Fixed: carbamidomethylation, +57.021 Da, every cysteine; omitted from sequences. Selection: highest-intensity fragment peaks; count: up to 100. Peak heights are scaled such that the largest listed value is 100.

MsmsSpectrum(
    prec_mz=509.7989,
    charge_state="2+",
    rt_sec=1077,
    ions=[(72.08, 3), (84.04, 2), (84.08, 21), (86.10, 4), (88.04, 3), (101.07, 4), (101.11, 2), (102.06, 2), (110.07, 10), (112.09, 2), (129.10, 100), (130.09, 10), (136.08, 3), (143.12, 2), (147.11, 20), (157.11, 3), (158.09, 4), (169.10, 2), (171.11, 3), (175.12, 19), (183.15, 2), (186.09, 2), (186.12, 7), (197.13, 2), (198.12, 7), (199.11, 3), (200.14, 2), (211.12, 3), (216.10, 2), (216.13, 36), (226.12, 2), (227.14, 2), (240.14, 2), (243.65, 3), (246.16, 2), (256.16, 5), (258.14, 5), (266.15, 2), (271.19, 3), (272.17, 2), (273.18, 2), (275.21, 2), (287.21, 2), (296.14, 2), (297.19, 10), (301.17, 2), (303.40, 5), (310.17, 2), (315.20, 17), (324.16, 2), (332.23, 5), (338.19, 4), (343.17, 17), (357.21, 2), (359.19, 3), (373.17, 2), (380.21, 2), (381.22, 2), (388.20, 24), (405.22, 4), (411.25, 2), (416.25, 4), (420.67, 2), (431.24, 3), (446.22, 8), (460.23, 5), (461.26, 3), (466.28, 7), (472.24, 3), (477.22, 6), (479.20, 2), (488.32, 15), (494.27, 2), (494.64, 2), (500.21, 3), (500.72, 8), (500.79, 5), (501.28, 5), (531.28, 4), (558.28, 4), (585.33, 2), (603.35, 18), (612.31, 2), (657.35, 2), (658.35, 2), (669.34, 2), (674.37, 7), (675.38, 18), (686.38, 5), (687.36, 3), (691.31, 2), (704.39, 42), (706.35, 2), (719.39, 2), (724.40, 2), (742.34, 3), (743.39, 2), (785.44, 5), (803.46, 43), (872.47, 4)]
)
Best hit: SKVTN[Deamidated]GVGKK [high, 99%]
Calculated monoisotopic mass: 1017.5819 Da
Precursor error: +1.4 ppm
Intensity explained: 59%
Protein's organism: Homo sapiens
Measured neutral mass: 1017.583 Da
Peak annotations: 129.10: y1-H2O | 803.46: y8 | 704.39: y7 | 216.13: b2 | 84.08: immonium K-NH3 | 147.11: y1 | 603.35: y6 | 315.20: b3 | 488.32: y5 | 297.19: b3-H2O | 130.09: y1-NH3 | 186.12: internal GK | 466.28: y9^2+ | 198.12: b2-H2O | 785.44: y8-H2O | 686.38: y7-H2O | 332.23: y3 | 500.79: p-H2O^2+ | 501.28: p-NH3^2+ | 531.28: b5 | 416.25: b4 | 687.36: b7 | 72.08: immonium V | 199.11: b2-NH3 | 287.21: a3 | 101.11: immonium K | 275.21: y2 | 373.17: internal VTN[Deamidated]G

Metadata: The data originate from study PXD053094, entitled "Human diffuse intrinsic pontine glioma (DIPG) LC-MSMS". The sample is from Homo sapiens. Experimental condition: material: anti-Flag immunoprecipitate from whole-cell lysate; extract: Flag affinity pull-down, SDS-PAGE gel bands. Protein cleavage by trypsin. The spectra come from Q Exactive HF, and fragmentation was by HCD.